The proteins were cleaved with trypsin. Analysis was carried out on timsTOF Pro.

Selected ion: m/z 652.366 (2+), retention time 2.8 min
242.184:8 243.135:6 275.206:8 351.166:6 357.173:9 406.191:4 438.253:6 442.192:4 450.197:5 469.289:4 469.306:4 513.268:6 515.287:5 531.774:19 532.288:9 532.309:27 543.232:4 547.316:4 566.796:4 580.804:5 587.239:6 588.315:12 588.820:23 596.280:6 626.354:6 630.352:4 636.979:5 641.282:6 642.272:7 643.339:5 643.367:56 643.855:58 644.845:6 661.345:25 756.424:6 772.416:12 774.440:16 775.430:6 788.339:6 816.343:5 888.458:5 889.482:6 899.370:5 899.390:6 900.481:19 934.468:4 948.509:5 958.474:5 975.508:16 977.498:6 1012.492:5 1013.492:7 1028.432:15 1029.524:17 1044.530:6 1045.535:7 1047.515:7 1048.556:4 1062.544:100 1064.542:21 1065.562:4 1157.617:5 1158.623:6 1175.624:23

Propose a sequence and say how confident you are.
KISSNLEQEKK
ID confidence: almost certain, 99%

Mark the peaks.
  242.184 b2
  243.135 int LE
  275.206 y2
  357.173 int NLE
  513.268 b5-NH3
  515.287 y4-NH3
  531.774 y9²⁺
  532.309 y4
  588.315 y10²⁺
  626.354 b6-NH3
  643.339 y5-H2O
  643.367 b6
  643.855 precursor-NH3²⁺
  661.345 y5
  756.424 y6-H2O
  772.416 b7
  774.440 y6
  900.481 b8
  958.474 y8-NH3
  975.508 y8
  1012.492 b9-NH3
  1029.524 b9
  1044.530 y9-H2O
  1045.535 y9-NH3
  1062.544 y9
  1157.617 b10
  1158.623 y10-NH3
  1175.624 y10